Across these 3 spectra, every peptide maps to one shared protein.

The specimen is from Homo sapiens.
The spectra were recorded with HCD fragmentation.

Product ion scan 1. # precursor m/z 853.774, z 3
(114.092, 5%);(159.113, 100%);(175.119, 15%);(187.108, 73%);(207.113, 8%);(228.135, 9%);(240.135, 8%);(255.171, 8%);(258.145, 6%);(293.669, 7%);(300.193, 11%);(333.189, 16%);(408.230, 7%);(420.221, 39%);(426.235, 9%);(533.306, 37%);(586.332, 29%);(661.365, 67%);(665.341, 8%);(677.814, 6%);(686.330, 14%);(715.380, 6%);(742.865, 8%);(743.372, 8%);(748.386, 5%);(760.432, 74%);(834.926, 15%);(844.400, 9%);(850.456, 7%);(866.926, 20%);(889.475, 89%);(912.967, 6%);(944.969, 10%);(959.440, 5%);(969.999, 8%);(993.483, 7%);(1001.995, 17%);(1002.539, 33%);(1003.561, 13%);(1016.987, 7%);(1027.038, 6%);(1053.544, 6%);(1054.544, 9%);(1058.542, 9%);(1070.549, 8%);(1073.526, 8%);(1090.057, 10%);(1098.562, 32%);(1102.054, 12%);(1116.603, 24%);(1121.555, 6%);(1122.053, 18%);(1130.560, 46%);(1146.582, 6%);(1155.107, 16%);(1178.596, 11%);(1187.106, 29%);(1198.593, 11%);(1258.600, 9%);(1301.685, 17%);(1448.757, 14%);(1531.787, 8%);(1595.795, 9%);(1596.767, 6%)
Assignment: SVIGSLNGVHM(ox)FGQNLEVQLSSAR
Est. probability: 99%
Other candidates: n/a
Annotated peaks:
m/z 175.119: y1
m/z 333.189: y3
m/z 420.221: y4
m/z 533.306: y5
m/z 661.365: y6
m/z 760.432: y7
m/z 889.475: y8
m/z 1116.603: y10
m/z 1301.685: y12
m/z 1448.757: y13
m/z 1595.795: y14
m/z 866.926: y15²⁺
m/z 944.969: y17²⁺
m/z 1001.995: y18²⁺
m/z 1058.542: y19²⁺
m/z 1102.054: y20²⁺
m/z 1130.560: y21²⁺
m/z 1187.106: y22²⁺
m/z 187.108: b2
m/z 300.193: b3
m/z 1070.549: b20²⁺
m/z 1531.787: y14-CH4SO
m/z 834.926: y15-CH4SO²⁺
m/z 912.967: y17-CH4SO²⁺
m/z 969.999: y18-CH4SO²⁺
m/z 993.483: y18-NH3²⁺
m/z 1098.562: y21-CH4SO²⁺
m/z 1121.555: y21-H2O²⁺
m/z 1122.053: y21-NH3²⁺
m/z 1155.107: y22-CH4SO²⁺
m/z 1178.596: y22-NH3²⁺
m/z 426.235: b5-H2O
m/z 159.113: a2
m/z 228.135: internal-LN
m/z 240.135: internal-IGS-H2O
m/z 258.145: internal-IGS

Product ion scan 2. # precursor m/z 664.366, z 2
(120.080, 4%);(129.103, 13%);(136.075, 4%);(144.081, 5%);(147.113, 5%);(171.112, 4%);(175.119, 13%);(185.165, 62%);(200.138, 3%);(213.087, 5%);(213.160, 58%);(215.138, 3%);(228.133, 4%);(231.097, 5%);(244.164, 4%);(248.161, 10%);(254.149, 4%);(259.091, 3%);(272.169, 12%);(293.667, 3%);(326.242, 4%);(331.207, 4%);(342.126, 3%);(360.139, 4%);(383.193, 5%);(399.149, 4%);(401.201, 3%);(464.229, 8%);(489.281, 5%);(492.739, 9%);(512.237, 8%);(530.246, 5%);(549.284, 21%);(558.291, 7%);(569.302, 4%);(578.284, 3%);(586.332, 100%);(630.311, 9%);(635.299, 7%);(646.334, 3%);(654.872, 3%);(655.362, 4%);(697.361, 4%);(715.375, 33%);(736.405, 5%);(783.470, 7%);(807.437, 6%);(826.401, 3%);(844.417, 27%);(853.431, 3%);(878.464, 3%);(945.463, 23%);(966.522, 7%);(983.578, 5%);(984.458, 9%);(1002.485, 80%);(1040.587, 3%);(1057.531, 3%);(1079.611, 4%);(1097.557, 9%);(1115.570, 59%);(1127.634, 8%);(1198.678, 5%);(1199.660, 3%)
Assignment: LVLGTEEPGTGVR
Est. probability: 99%
Other candidates: n/a
Annotated peaks:
m/z 175.119: y1
m/z 331.207: y3
m/z 489.281: y5
m/z 586.332: y6
m/z 293.667: y6²⁺
m/z 715.375: y7
m/z 844.417: y8
m/z 945.463: y9
m/z 1002.485: y10
m/z 1115.570: y11
m/z 558.291: y11²⁺
m/z 213.160: b2
m/z 326.242: b3
m/z 569.302: y6-NH3
m/z 697.361: y7-H2O
m/z 826.401: y8-H2O
m/z 464.229: y9-H2O²⁺
m/z 492.739: y10-H2O²⁺
m/z 1097.557: y11-H2O
m/z 549.284: y11-H2O²⁺
m/z 878.464: b9-H2O
m/z 185.165: a2
m/z 655.362: p-H2O²⁺
m/z 171.112: internal-LG
m/z 213.087: internal-TE-H2O
m/z 231.097: internal-TE
m/z 259.091: internal-EE
m/z 360.139: internal-TEE
m/z 401.201: internal-LGTE

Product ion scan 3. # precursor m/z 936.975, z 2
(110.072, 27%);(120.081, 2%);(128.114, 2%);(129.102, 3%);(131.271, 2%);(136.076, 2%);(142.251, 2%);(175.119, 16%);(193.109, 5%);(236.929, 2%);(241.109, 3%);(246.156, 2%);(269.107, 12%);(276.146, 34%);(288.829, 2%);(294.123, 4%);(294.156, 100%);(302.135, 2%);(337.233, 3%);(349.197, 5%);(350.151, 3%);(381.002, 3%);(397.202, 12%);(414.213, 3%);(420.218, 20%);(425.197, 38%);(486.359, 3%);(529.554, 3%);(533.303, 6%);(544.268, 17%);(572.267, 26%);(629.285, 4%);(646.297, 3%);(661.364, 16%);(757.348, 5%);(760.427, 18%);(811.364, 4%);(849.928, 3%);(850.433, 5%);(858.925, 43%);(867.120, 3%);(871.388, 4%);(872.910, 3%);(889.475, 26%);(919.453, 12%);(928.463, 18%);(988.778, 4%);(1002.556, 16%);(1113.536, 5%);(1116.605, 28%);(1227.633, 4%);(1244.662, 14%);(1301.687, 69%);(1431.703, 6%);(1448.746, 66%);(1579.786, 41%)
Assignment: GVHMFGQNLEVQLSSAR
Est. probability: 99%
Other candidates: n/a
Annotated peaks:
m/z 175.119: y1
m/z 246.156: y2
m/z 420.218: y4
m/z 533.303: y5
m/z 661.364: y6
m/z 760.427: y7
m/z 889.475: y8
m/z 1002.556: y9
m/z 1116.605: y10
m/z 1244.662: y11
m/z 1301.687: y12
m/z 1448.746: y13
m/z 1579.786: y14
m/z 858.925: y15²⁺
m/z 294.156: b3
m/z 425.197: b4
m/z 572.267: b5
m/z 629.285: b6
m/z 757.348: b7
m/z 871.388: b8
m/z 1113.536: b10
m/z 849.928: b16²⁺
m/z 1227.633: y11-NH3
m/z 1431.703: y13-NH3
m/z 276.146: b3-H2O
m/z 129.102: a2
m/z 397.202: a4
m/z 544.268: a5
m/z 928.463: p-NH3²⁺
m/z 269.107: internal-HM
m/z 110.072: Imm-H
m/z 120.081: Imm-F
m/z 850.433: b16²⁺ iso1

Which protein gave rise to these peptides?
Protein fuzzy homolog (FUZ, Q9BT04).

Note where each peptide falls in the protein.
SVIGSLNGVHMFGQNLEVQLSSAR (41-64), GVHMFGQNLEVQLSSAR (48-64), LVLGTEEPGTGVR (367-379).

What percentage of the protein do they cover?
Residue count: 37 covered of 418 total (9%).